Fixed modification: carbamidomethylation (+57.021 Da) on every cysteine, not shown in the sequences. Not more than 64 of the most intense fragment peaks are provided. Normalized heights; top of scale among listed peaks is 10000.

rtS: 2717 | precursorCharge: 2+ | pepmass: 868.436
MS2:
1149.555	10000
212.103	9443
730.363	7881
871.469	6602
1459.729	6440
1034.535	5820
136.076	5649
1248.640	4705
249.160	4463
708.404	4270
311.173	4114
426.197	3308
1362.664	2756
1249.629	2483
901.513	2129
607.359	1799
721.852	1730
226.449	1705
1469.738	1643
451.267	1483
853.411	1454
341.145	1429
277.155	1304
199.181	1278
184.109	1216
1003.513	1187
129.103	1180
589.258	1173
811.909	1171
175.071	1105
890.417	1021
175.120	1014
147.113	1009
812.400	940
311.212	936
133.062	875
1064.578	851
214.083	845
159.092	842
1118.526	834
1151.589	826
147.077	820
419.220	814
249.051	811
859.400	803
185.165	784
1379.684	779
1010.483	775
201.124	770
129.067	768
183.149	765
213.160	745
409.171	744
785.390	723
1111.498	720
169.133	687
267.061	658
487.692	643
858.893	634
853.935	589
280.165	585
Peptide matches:
1. LYPNVDYYTGVIYR 99%
Chemical formula: C83H118N18O23
Theoretical neutral mass: 1734.8617 Da
Intensity explained: 70%
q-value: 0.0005
Precursor neutral mass: 1734.857 Da
Residues the ladder does not order: G10-V11, I12-Y13
Annotated peaks: 136.076 immonium Y | 175.120 y1 | 184.109 int(PN-28) | 185.165 int(VI-28) | 212.103 int(PN) | 213.160 int(VI) | 249.160 a2 | 277.155 b2 | 311.173 int(PNV) | 426.197 int(PNVD) | 451.267 y3 | 607.359 y5 | 708.404 y6 | 721.852 y12-17(2+) | 730.363 y12(2+) | 811.909 y13(2+) | 871.469 y7 | 1034.535 y8 | 1111.498 b9-18 | 1149.555 y9 | 1248.640 y10 | 1362.664 y11 | 1459.729 y12

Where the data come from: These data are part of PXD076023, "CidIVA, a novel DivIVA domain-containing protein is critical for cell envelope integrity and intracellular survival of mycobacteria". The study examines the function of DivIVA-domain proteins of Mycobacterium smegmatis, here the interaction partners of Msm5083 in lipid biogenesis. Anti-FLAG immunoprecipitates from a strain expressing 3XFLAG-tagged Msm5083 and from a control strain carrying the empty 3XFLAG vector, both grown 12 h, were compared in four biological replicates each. Sample details: organism: Mycobacterium smegmatis; material: cell lysate immunoprecipitate; treatment: anti-FLAG pull-down; time: 12 h growth. Digestion was done with trypsin. Instrument: orbitrap, HCD.